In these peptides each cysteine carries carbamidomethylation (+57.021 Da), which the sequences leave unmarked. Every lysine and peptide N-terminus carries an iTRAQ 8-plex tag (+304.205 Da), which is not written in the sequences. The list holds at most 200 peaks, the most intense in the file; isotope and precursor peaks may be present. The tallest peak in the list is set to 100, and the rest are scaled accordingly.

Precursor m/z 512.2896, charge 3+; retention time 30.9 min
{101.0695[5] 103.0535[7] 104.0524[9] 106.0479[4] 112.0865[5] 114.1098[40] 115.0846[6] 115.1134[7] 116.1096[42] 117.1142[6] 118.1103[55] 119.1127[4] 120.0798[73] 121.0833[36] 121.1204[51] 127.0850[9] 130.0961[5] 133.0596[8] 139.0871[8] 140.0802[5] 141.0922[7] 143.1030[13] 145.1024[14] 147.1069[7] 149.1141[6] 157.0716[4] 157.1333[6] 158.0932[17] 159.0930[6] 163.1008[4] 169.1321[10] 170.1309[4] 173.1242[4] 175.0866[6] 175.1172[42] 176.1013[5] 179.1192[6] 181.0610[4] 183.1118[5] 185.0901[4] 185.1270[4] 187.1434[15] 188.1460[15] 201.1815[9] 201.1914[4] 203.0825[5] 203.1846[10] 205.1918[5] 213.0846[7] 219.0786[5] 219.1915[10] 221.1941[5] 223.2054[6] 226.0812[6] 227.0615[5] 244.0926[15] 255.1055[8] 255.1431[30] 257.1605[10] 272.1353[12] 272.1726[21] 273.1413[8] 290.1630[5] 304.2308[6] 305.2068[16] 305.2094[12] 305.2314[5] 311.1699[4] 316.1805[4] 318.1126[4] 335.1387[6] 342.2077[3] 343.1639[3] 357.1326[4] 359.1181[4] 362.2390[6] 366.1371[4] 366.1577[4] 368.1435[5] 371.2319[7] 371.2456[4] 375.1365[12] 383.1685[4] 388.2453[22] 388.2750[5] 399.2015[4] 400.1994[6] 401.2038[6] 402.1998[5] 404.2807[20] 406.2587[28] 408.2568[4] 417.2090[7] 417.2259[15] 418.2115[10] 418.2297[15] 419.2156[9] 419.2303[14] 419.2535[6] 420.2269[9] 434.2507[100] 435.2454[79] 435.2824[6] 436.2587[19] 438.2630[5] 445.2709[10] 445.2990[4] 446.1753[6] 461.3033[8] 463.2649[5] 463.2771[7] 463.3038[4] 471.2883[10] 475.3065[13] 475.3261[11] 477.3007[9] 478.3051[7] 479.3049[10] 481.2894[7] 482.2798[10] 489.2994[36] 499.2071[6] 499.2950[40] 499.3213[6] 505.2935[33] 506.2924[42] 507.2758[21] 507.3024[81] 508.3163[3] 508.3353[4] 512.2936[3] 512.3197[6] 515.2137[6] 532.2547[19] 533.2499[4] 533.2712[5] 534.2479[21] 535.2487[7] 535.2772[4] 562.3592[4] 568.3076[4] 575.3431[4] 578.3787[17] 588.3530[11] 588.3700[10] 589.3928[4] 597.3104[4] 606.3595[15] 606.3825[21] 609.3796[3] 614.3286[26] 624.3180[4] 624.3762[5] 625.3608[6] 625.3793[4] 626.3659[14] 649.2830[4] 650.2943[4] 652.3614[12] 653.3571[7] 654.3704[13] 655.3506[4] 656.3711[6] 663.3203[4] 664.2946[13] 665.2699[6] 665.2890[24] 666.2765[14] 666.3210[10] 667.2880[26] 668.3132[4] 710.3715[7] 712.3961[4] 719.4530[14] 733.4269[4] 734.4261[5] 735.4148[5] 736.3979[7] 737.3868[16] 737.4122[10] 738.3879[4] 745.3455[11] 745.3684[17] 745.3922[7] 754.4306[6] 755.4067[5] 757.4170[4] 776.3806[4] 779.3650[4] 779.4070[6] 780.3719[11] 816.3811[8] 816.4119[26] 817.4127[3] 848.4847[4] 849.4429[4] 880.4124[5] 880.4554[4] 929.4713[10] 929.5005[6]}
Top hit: TTVLAMDQVPR
Posterior probability: 0.99
Modified residues: only the fixed ones | Formula: C59[13C]7H115N18[15N]O20S | Calculated monoisotopic mass: 1533.8492 Da | Precursor error: -1.4 ppm | Bonds covered: 10 of 10 | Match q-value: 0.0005 | Protein's organism: Felis catus | Measured neutral mass: 1533.847 Da | Residues whose order the peaks leave open: none
Labelled peaks:
  175.1172 y1
  272.1726 y2
  371.2456 y3
  499.2950 y4
  614.3286 y5
  745.3684 y6
  816.4119 y7
  929.5005 y8
  406.2587 b1
  507.3024 b2
  606.3825 b3
  719.4530 b4
  158.0932 y1-17
  255.1431 y2-17
  481.2894 y4-18
  482.2798 y4-17
  597.3104 y5-17
  400.1994 y7-17(2+)
  489.2994 b2-18
  588.3700 b3-18
  479.3049 a2
  578.3787 a3
  506.2924 precursor-18(3+)
  512.2936 precursor(3+)
  318.1126 internal AMD
  343.1639 internal DQV
  375.1365 internal MDQ
  446.1753 internal AMDQ
  104.0524 imm. M
  112.0865 imm. R-17
  114.1098 reporter
  115.1134 reporter
  116.1096 reporter
  117.1142 reporter
  118.1103 reporter
  119.1127 reporter
  121.1204 reporter
  817.4127 y7 M+1

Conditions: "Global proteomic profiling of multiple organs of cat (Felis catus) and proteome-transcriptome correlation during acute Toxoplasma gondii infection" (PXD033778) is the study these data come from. The sample is from Felis catus. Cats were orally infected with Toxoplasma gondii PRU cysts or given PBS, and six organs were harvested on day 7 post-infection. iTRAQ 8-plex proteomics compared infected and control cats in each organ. Conditions of this sample: time: 7 days post-infection. Digestion of the proteins employed trypsin. Spectra from TripleTOF 5600.